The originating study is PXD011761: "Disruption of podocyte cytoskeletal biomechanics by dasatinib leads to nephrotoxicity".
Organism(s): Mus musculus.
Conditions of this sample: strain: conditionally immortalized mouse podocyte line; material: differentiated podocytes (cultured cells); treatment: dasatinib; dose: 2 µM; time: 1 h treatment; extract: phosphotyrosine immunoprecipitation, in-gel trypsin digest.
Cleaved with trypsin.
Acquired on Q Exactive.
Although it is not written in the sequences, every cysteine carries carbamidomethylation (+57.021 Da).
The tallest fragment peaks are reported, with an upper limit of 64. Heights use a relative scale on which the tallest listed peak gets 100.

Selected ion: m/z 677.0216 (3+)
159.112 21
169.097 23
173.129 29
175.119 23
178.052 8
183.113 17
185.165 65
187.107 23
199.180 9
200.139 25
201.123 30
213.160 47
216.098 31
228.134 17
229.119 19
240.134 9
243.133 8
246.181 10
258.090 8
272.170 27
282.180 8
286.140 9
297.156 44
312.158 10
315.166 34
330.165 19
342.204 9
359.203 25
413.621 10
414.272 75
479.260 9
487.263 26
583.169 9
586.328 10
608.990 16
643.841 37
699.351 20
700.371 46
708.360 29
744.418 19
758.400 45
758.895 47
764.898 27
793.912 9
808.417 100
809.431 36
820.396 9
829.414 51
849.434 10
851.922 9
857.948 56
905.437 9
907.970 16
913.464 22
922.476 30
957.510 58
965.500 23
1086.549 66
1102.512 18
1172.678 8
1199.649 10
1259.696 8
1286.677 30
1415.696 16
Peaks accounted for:
* 159.112 = a2
* 169.097 = b2-H2O
* 173.129 = internal-SL-CO
* 175.119 = y1
* 183.113 = internal-SL-H2O
* 187.107 = b2
* 200.139 = internal-QV-CO
* 201.123 = internal-SL
* 216.098 = internal-SQ
* 228.134 = internal-QV
* 243.133 = internal-LE
* 272.170 = y2
* 297.156 = b3-H2O
* 315.166 = b3
* 330.165 = internal-SLE
* 359.203 = y3
* 479.260 = y8(2+)
* 487.263 = y4
* 586.328 = y5
* 643.841 = y11(2+)
* 699.351 = y12-H2O(2+)
* 700.371 = y6
* 708.360 = y12(2+)
* 764.898 = y13(2+)
* 808.417 = y14(2+)
* 829.414 = y7
* 849.434 = y15-NH3(2+)
* 857.948 = y15(2+)
* 913.464 = y16-NH3(2+)
* 957.510 = y8
* 965.500 = y17(2+)
* 1086.549 = y9
* 1199.649 = y10
* 1286.677 = y11
* 1415.696 = y12
Putative peptide: VSQVSLESLEKENVQSPR
Probability: 0.99
Modified residues: none
Calculated mass: 2028.0487 Da
Mass error: -2.8 ppm
Explained intensity: 64%
Cleavages seen: 17 of 17
Protein: Nestin (Nes, Q6P5H2)
Protein's organism: Mus musculus
Observed mass: 2028.043 Da